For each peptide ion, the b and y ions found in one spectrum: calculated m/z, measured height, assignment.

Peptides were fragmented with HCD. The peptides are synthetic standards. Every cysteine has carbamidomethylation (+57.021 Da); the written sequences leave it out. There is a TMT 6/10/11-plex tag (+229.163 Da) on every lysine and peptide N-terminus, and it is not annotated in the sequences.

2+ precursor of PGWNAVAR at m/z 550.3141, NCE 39
175.119   100 [y1]
246.156   11 [y2]
327.223   1 [b1]
345.224   4 [y3]
384.244   16 [b2]
416.262   9 [y4]
530.305   10 [y5]
570.324   12 [b3]
684.367   40 [b4]
716.384   6 [y6]
755.404   54 [b5]
773.405   13 [y7]
854.472   24 [b6]

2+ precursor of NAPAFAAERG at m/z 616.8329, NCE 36
232.140   33 [y2]
344.213   71 [b1]
415.250   70 [b2]
503.257   10 [y5]
579.317   29 [b9 2+]
583.340   45 [b4]
650.326   9 [y6]
730.409   49 [b5]
801.446   41 [b6]
818.416   100 [y8]
872.483   21 [b7]
889.453   45 [y9]
1001.525   16 [b8]

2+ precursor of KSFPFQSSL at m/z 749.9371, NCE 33
132.102   2 [y1]
219.134   8 [y2]
306.166   3 [y3]
434.225   4 [y4]
459.794   7 [b4 2+]
533.328   35 [b5 2+]
587.428   9 [b1]
597.358   100 [b6 2+]
640.874   63 [b7 2+]
674.460   7 [b2]
678.346   13 [y6]
684.390   38 [b8 2+]
821.529   19 [b3]
825.414   2 [y7]
1065.650   9 [b5]
1193.708   4 [b6]
1280.740   1 [b7]

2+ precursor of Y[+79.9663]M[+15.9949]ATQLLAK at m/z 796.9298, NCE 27
376.276   100 [y1]
447.313   57 [y2]
473.200   23 [b1]
560.397   35 [y3]
620.235   9 [b2]
673.481   21 [y4]
691.272   9 [b3]
792.320   8 [b4]
801.540   14 [y5]
902.587   15 [y6]
920.379   9 [b5]
973.624   8 [y7]
1033.463   11 [b6]
1146.547   19 [b7]
1217.584   15 [b8]

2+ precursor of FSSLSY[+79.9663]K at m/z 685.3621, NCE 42
376.276   80 [y1]
377.239   100 [b1]
464.271   70 [b2]
551.303   85 [b3]
619.305   31 [y2]
664.387   44 [b4]
706.337   60 [y3]
751.419   37 [b5]
819.422   24 [y4]
906.453   19 [y5]
993.486   25 [y6]

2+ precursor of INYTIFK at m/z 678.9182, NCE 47
343.254   88 [b1]
376.276   100 [y1]
457.297   98 [b2]
523.344   70 [y2]
620.361   47 [b3]
636.428   20 [y3]
721.408   38 [b4]
737.476   12 [y4]
834.492   10 [b5]
1014.582   6 [y6]

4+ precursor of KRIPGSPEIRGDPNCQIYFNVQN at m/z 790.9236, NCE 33
133.061   12 [y1]
261.119   30 [y2]
360.188   4 [y3]
372.268   2 [b2 2+]
428.810   2 [b3 2+]
474.231   1 [y4]
531.672   2 [b10 3+]
589.021   40 [b12 3+]
659.386   15 [b14 3+]
662.411   11 [b8 2+]
712.730   11 [b15 3+]
755.416   71 [b16 3+]
793.111   100 [b17 3+]
797.004   2 [b10 2+]
847.465   79 [b18 3+]
883.028   46 [b12 2+]
896.488   37 [b19 3+]
934.502   90 [b20 3+]
967.525   13 [b21 3+]
1010.211   2 [b22 3+]
1132.620   6 [b16 2+]
1189.162   5 [b17 2+]
1270.694   3 [b18 2+]
1344.228   1 [b19 2+]
1401.250   4 [b20 2+]

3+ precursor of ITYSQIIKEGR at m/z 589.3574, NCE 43
175.119   62 [y1]
232.140   100 [y2]
343.254   71 [b1]
359.724   4 [y4 2+]
361.183   18 [y3]
416.266   4 [y5 2+]
444.302   69 [b2]
472.808   6 [y6 2+]
536.837   3 [y7 2+]
580.353   10 [y8 2+]
607.365   41 [b3]
661.885   5 [y9 2+]
694.397   31 [b4]
712.409   16 [y10 2+]
718.441   12 [y4]
796.477   11 [b10 2+]
822.456   36 [b5]
831.525   16 [y5]
935.540   10 [b6]
944.609   8 [y6]
1048.624   5 [b7]
1159.700   8 [y8]
1322.763   3 [y9]
1423.811   5 [y10]

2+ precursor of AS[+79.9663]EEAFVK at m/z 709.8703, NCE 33
301.207   53 [b1]
376.276   100 [y1]
468.206   9 [b2]
475.344   39 [y2]
597.248   5 [b3]
622.413   35 [y3]
693.450   41 [y4]
726.291   13 [b4]
797.328   7 [b5]
822.492   20 [y5]
944.396   6 [b6]
951.535   21 [y6]
1043.465   4 [b7]

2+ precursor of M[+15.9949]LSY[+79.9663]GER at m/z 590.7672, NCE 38
175.119   100 [y1]
304.162   7 [y2]
361.183   5 [y3]
377.206   13 [b1]
490.290   8 [b2]
577.322   8 [b3]
604.213   15 [y4]
691.245   22 [y5]
804.329   26 [y6]
820.351   3 [b4]
877.373   4 [b5]
1006.415   8 [b6]

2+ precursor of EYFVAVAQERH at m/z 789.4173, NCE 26
156.077   20 [y1]
312.178   20 [y2]
359.213   60 [b1]
522.276   40 [b2]
669.345   20 [b3]
711.883   100 [b10 2+]
768.413   40 [b4]
810.422   40 [y7]
839.450   20 [b5]
1219.622   20 [y10]

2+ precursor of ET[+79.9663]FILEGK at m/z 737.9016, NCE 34
359.213   67 [b1]
376.276   68 [y1]
433.297   94 [y2]
540.227   25 [b2]
562.340   51 [y3]
675.424   100 [y4]
687.295   5 [b3]
788.508   43 [y5]
800.379   21 [b4]
913.463   9 [b5]
935.576   88 [y6]
1042.506   8 [b6]
1099.527   6 [b7]

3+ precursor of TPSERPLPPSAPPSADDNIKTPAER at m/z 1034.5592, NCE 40
175.119   100 [y1]
304.162   8 [y2]
331.218   88 [b1]
375.199   6 [y3]
400.727   19 [b5 2+]
472.251   55 [y4]
505.795   8 [b7 2+]
515.303   13 [b3]
554.322   16 [b8 2+]
573.299   26 [y5]
579.346   59 [y8 2+]
602.848   7 [b9 2+]
636.859   42 [y9 2+]
644.345   19 [b4]
646.364   32 [b10 2+]
681.883   24 [b11 2+]
730.409   20 [b12 2+]
800.446   24 [b5]
821.934   25 [y13 2+]
870.460   49 [y14 2+]
915.483   7 [b16 2+]
930.557   19 [y6]
972.997   13 [b17 2+]
998.021   11 [y17 2+]
1010.583   21 [b7]
1043.641   12 [y7]
1046.547   16 [y18 2+]
1157.684   56 [y8]
1272.711   38 [y9]
1291.721   17 [b10]
1362.758   23 [b11]
1386.230   13 [y24 2+]
1387.738   22 [y10]
1642.860   13 [y13]
1643.895   14 [b14]

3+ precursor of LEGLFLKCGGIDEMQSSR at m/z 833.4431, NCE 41
175.119   61 [y1]
262.151   17 [y2]
343.254   63 [b1]
349.183   11 [y3]
472.297   58 [b2]
477.242   9 [y4]
529.318   55 [b3]
608.282   38 [y5]
630.410   25 [b7 2+]
642.402   68 [b4]
710.425   10 [b8 2+]
737.325   100 [y6]
767.447   28 [b10 2+]
789.471   51 [b5]
852.352   14 [y7]
881.502   46 [b12 2+]
902.555   25 [b6]
946.024   24 [b13 2+]
1162.605   9 [b17 2+]
1239.509   30 [y11]